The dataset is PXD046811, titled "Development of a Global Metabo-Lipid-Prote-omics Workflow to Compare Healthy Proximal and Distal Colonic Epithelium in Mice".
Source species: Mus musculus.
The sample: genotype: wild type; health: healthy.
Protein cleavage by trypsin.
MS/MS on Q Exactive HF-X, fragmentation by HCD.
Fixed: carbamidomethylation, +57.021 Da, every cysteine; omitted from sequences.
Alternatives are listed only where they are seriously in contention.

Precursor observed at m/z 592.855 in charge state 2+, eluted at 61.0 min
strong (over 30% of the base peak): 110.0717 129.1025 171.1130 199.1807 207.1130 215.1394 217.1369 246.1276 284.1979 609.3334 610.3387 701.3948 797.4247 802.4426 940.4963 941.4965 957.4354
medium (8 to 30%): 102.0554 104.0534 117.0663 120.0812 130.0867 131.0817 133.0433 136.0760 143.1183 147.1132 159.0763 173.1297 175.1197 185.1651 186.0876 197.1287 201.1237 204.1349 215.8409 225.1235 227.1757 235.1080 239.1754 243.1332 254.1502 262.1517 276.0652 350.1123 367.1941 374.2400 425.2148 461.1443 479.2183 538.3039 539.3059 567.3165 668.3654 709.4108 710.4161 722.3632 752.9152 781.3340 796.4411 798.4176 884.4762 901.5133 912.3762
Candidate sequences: {"VALVTGAAQGIGK": "99%"}
Modifications: none; Calculated mass: 1183.6925 Da; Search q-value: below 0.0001; Species: Mus musculus
Assignments: [(129.1025, "y1-H2O"), (130.0867, "y1-NH3"), (143.1183, "a2"), (147.1132, "y1"), (171.1130, "b2"), (204.1349, "y2"), (284.1979, "b3"), (374.2400, "y4"), (701.3948, "y8"), (802.4426, "y9"), (901.5133, "y10")]